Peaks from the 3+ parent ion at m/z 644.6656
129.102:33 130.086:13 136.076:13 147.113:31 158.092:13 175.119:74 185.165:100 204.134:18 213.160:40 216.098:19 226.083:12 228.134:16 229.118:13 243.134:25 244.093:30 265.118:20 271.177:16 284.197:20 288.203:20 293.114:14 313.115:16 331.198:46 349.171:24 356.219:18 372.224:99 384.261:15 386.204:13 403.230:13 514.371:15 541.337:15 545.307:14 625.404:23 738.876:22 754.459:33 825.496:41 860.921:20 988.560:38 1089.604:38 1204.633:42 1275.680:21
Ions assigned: {"129.10": "y1-H2O", "130.09": "y1-NH3", "136.08": "Imm-Y", "147.11": "y1", "185.17": "a2", "213.16": "b2", "216.10": "int. NE-CO", "226.08": "int. NE-H2O", "228.13": "int. LN", "244.09": "int. NE", "265.12": "int. TY", "331.20": "y3", "541.34": "y5", "545.31": "y10++", "738.88": "y14++", "754.46": "y7", "825.50": "y8", "988.56": "y9", "1089.60": "y10", "1204.63": "y11", "1275.68": "y12"}
Shortlist:
- VLNESNADTYAGRPLPSK (very strong, 99%)
Modifications: none; Elemental formula: C83H134N24O29; Protein match: Structural maintenance of chromosomes flexible hinge domain-containing protein 1 (SMCHD1, A6NHR9); Residues: 795-812; Neutral mass: 1930.975 Da

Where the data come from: The sample comes from Homo sapiens. The sample: clinical group: histologically normal; time: adult; material: monocytes; extract: basic reversed-phase peptide fractionation; method: basic reversed-phase fractionation, LTQ Orbitrap Elite; fraction: 02. Fragmentation = HCD.